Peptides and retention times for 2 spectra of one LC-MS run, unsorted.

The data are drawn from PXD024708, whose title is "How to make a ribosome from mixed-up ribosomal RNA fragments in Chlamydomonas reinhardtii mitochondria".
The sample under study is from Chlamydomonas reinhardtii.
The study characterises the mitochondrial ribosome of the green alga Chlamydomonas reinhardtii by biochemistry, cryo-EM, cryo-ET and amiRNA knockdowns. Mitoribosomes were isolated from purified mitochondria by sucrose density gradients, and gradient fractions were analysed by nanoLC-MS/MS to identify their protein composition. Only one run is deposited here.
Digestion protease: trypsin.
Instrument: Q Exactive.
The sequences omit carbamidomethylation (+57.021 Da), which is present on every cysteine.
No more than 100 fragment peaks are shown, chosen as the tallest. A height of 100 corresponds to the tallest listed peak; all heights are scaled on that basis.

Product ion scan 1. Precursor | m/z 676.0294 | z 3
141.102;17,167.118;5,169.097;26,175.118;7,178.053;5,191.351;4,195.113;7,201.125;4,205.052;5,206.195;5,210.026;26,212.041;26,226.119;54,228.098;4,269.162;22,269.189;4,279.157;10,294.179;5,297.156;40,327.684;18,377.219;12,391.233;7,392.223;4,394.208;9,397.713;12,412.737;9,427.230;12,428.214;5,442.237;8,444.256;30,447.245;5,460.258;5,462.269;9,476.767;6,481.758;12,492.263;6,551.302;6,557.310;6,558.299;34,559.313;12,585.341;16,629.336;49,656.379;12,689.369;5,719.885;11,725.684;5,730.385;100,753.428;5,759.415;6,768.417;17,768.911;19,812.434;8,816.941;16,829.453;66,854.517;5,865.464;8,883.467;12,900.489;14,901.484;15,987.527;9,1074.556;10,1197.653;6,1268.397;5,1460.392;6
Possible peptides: {"GAPAPPPPPVASSAVTANPATR": 0.99}
Fragment assignments: internal AP-CO 141.102; internal PP-CO 167.118; internal AP 169.097; y1 175.118; internal PP 195.113; internal VT 201.125; b3 226.119; a4 269.162; internal PPV 294.179; b4 297.156; internal PPPV 391.233; b5 394.208; y4-NH3 427.230; y9-NH3++ 442.237; y4 444.256; internal PAPPP 460.258; internal PPPVA 462.269; internal PAPPPP 557.310; y5 558.299; internal PPPPPV 585.341; y6 629.336; y15++ 719.885; y7 730.385; y16++ 768.417; y8-NH3 812.434; y17++ 816.941; y8 829.453; y18++ 865.464; y9-NH3 883.467; y9 900.489; y9 isotope 901.484; y10 987.527; y11 1074.556
RT: 78.5 min

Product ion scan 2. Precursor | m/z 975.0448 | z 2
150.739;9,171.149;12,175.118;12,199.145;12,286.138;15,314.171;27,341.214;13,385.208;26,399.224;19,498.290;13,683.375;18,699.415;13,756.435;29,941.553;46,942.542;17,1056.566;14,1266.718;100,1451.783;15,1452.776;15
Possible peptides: {"VVDALGQPIDGKGPLTNVR": 0.99}
Fragment assignments: a2 171.149; y1 175.118; b2 199.145; internal VDA 286.138; b3 314.171; b4 385.208; internal VDAL 399.224; b5 498.290; b7 683.375; y6 699.415; y7 756.435; y9 941.553; y10 1056.566; y12 1266.718; y14 1451.783; y14 isotope 1452.776
RT: 91.4 min